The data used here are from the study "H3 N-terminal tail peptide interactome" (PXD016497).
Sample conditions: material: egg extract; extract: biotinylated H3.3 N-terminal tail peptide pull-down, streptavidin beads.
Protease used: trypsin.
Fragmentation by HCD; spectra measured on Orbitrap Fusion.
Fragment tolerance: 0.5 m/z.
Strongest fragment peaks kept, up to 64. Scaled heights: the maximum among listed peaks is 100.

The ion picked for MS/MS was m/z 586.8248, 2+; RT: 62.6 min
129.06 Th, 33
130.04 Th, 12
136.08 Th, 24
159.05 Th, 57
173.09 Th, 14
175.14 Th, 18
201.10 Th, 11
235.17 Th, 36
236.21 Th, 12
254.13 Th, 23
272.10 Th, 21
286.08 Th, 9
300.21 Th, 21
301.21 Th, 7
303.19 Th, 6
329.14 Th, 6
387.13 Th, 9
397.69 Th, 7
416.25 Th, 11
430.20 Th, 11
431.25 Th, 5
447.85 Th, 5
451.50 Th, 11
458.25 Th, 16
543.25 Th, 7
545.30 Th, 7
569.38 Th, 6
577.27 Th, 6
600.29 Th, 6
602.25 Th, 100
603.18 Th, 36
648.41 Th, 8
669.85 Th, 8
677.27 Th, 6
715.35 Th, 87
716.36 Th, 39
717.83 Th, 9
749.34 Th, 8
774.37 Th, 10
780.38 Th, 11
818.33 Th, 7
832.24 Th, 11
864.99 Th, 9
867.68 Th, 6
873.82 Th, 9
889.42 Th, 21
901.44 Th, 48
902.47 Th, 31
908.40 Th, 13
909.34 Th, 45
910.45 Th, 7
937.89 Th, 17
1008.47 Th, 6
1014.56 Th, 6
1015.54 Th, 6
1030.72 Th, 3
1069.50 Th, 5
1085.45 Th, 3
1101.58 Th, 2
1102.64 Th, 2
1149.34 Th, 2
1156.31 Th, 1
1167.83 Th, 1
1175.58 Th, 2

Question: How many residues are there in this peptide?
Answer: Residue count: 10.

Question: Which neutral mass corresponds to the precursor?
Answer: A neutral mass of 1171.635 Da follows from (m/z − 1.00728) × 2.

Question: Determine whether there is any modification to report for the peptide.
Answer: No, none to report.

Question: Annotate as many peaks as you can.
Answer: 175.14 y1 +R; 303.19 y2 +Q; 416.25 y3 +L; 545.30 y4 +E; 602.25 y5 +G; 715.35 y6 +L; 901.44 y7 +W; 451.50 y7++; 1014.56 y8 +L; 1101.58 y9 +S; 272.10 b3 +ASL; 458.25 b4 +W; 286.08 y2-NH3; 254.13 b3-H2O; 430.20 a4; 543.25 a5; 600.29 a6; 603.18 y5 isotope; 716.36 y6 isotope; 902.47 y7 isotope

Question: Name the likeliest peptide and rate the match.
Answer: ASLWLGELQR
Confidence in the match: 0.99

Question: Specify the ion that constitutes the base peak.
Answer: mz=602.25; ion=y5; description=the last 5 residues (GELQR), charge 1+

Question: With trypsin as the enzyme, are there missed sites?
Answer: No, none.

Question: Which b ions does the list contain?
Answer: b3 and b4.

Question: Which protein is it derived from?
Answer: Transportin-3 (XELAEV_18020868mg, A0A974D8I7), residues 176 to 185; it is shared, with other genes numbering 3.